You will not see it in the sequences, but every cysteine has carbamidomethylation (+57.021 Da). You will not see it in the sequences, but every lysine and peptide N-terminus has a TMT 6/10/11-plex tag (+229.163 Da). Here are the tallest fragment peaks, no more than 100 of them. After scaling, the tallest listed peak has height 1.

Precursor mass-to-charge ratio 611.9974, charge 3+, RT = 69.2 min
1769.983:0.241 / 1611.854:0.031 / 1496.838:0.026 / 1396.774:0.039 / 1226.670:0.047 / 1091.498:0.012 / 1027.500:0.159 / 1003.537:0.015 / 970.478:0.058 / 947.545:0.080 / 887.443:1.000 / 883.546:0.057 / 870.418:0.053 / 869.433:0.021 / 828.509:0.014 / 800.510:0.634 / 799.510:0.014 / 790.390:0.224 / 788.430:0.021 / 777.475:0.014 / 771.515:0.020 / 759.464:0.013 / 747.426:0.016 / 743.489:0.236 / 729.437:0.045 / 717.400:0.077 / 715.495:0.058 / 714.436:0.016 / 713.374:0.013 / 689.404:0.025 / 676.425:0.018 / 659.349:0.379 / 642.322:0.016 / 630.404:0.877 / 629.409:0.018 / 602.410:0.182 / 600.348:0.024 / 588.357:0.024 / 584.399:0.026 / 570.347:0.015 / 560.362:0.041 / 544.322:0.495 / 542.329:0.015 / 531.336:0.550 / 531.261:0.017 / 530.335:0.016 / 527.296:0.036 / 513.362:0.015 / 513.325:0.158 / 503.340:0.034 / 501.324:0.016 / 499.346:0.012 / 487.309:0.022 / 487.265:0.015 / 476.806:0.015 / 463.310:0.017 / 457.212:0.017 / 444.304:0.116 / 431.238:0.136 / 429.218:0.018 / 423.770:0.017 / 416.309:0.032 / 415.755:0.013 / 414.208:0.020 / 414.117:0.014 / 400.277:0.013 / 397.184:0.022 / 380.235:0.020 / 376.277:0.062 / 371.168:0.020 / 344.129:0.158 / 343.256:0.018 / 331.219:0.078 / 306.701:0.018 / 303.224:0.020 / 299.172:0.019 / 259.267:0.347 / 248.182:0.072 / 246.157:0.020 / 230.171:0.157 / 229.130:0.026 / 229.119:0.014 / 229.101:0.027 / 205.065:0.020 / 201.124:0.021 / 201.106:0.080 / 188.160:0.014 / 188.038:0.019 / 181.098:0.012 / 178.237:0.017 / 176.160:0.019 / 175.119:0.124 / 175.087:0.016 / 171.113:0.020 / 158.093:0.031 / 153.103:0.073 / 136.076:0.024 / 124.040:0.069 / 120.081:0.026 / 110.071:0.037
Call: TISVIGM(ox)PMDLGQAR [99%]
Modifications: oxidation on M7
Chemical formula: C75[13C]4H137N20[15N]O24S2
Bond coverage: 13 of 14
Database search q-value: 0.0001
Source protein: Arginase (rocF, P39138)
Location: 4-18
Organism: Bacillus subtilis
Measured neutral mass: 1832.970 Da
Explained peaks: [(887.44, "y8"), (630.40, "b4"), (800.51, "b6"), (531.34, "b3"), (544.32, "y5"), (659.35, "y6"), (743.49, "b5"), (790.39, "y7"), (602.41, "a4"), (1027.50, "y10-CH4SO"), (344.13, "PMD internal"), (513.33, "b3-H2O"), (230.17, "tag ion"), (431.24, "y4"), (175.12, "y1"), (444.30, "b2"), (947.55, "b7"), (201.11, "PM-CO internal"), (331.22, "b1"), (715.50, "a5"), (970.48, "y9-CH4SO"), (883.55, "b7-CH4SO"), (870.42, "y8-NH3"), (1226.67, "b10-CH4SO"), (1396.77, "b12-CH4SO"), (527.30, "y5-NH3"), (503.34, "a3"), (416.31, "a2"), (158.09, "y1-NH3"), (229.10, "PM internal"), (229.13, "y2-NH3"), (869.43, "y8-H2O"), (201.12, "IS internal"), (205.07, "GM(ox) internal"), (303.22, "a1"), (414.21, "y4-NH3"), (171.11, "IG internal"), (246.16, "y2"), (299.17, "LGQ internal"), (457.21, "PMDL internal"), (642.32, "y6-NH3"), (229.12, "DL internal"), (1091.50, "y10")]

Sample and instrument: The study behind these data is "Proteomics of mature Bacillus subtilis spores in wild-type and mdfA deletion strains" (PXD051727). organism=Bacillus subtilis PY79. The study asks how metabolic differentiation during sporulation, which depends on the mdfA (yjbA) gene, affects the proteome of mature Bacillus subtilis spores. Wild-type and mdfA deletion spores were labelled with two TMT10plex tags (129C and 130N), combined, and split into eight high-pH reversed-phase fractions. Recorded for this sample: strain: PY79; material: mature spores; extract: high pH reversed-phase peptide fraction; fraction: 6. Enzymatic digestion was performed using trypsin. Acquired on Orbitrap Fusion.